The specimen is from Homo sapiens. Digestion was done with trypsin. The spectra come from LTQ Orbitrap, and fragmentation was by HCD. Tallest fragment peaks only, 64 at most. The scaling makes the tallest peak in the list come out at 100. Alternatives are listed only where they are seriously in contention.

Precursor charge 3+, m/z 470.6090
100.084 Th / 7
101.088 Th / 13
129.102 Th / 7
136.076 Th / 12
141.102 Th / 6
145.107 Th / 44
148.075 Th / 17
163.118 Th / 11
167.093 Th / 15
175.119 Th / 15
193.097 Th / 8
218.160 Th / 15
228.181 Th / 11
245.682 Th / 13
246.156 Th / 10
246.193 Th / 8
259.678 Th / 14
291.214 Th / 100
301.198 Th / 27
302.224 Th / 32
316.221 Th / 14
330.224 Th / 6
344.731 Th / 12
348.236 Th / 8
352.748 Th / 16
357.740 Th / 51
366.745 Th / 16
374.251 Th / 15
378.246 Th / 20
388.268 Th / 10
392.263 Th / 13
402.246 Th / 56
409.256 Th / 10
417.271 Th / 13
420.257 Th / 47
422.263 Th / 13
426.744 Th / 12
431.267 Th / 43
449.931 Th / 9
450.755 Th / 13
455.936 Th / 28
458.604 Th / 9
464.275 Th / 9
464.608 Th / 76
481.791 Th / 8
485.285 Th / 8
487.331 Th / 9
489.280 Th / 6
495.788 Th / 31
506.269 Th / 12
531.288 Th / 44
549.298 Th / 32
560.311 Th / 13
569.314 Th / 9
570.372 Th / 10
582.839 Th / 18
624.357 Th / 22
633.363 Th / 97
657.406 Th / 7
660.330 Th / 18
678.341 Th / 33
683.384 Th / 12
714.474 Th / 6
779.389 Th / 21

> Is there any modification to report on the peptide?
Reportable modification: yes; an iTRAQ 4-plex tag on the N-terminus, an iTRAQ 4-plex tag on K2 and an iTRAQ 4-plex tag on K8.

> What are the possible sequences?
{"[+144.1021]-TK[+144.1021]LTEEEK[+144.1021]": 0.99}

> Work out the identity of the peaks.
y1 291.214 | y2 420.257 | y3 549.298 | y4 678.341 | y5 779.389 | y7++ 582.839 | b1 246.156 | b2++ 259.678 | b3++ 316.221 | b4++ 366.745 | b5++ 431.267 | b6++ 495.788 | b7++ 560.311 | y2-H2O 402.246 | y3-H2O 531.288 | y4-H2O 660.330 | b4-H2O 714.474 | b4-H2O++ 357.740 | b5-H2O++ 422.263 | a1 218.160 | precursor-H2O+++ 464.608 | int(K[+144.1021]LT) 487.331 | whole tag 145.107

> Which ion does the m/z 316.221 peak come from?
Peak at m/z 316.221, assigned b3++: the first 3 residues (TKL), charge 2+.

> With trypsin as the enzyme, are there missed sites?
The chain stayed uncut after K2, which makes 1.